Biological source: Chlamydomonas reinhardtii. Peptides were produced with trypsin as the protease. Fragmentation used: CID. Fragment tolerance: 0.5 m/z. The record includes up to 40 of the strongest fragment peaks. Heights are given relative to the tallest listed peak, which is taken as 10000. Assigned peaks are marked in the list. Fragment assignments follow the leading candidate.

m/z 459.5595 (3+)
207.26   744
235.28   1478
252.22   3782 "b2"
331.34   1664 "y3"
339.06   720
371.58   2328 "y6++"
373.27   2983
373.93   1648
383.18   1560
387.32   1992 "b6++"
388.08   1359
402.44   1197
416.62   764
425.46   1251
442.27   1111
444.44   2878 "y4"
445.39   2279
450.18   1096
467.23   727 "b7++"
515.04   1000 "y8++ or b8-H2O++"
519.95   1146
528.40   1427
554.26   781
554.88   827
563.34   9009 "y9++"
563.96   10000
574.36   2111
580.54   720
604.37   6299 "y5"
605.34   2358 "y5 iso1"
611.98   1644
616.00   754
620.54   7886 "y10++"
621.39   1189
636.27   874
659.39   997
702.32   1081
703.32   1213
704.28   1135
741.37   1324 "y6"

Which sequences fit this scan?
HNPTWHC[Carbamidomethyl]IVGR
Assignment confidence: very high